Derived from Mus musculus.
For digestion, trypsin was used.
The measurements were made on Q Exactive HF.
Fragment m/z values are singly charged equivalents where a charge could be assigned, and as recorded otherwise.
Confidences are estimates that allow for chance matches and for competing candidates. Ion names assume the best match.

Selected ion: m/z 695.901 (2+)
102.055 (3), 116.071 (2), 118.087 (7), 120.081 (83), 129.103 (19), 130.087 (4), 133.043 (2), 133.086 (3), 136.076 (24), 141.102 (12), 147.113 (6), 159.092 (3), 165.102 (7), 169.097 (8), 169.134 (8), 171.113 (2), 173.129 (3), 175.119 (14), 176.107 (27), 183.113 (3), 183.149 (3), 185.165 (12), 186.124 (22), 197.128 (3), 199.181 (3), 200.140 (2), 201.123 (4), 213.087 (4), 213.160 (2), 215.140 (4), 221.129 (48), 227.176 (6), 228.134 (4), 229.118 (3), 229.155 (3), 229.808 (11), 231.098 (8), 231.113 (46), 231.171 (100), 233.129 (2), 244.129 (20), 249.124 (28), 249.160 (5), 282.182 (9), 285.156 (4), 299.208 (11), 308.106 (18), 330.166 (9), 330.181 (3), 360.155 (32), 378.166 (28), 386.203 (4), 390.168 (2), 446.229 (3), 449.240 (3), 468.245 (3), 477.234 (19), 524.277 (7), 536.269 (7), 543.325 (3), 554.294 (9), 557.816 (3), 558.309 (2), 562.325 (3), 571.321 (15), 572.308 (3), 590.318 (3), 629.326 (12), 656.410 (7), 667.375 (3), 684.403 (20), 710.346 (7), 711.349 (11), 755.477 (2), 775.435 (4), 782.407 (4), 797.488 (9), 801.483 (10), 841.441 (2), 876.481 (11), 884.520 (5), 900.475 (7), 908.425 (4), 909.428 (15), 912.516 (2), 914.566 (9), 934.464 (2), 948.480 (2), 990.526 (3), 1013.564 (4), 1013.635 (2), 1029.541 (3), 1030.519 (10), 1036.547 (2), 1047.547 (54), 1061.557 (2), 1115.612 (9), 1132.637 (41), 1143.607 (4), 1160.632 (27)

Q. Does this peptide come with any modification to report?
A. Yes, it is modified: carbamidomethylation on K6.

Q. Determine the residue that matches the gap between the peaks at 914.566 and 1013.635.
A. Here the gap is 99.069, a match for valine (V) with its residue mass of 99.068.

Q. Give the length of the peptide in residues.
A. 12 residues in total.

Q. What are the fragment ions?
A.
y1 118.087
y2 231.171
y7 801.483
y8 914.566
y9 1013.635
b2 249.124
b3 378.166
b4 477.234
b5 590.318
b6 775.435
b7 876.481
b8 990.526
b9 1047.547
b9^2 524.277
b10 1160.632
y2-18 213.160
b2-18 231.113
b3-18 360.155
b5-18 572.308
b9-18 1029.541
b9-17 1030.519
b10-17 1143.607
a2 221.129
a4 449.240
a5 562.325
a10 1132.637
internal-GL 171.113
internal-LL-28 199.181
internal-EV-28 201.123
internal-TE-18 213.087
internal-LL 227.176
internal-EV 229.118
internal-TE 231.098
internal-NGL 285.156
internal-LK[Carbamidomethyl] 299.208
internal-TEV 330.166
internal-TNGL 386.203
imm. E 102.055
imm. F 120.081

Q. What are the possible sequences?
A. FTEVLK[Carbamidomethyl]TNGLLV
Confidence: 90%

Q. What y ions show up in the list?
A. y1, y2, y7, y8 and y9.

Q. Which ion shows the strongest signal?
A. m/z 231.171 is identified as y2, representing the last 2 residues (LV), charge 1+.

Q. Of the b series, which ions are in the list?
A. b2, b3, b4, b5, b6, b7, b8, b9 and b10.

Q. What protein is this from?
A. Large ribosomal subunit protein uL13 (Rpl13a, P19253), residues 192 to 203 (not unique: other genes encoding it, 1).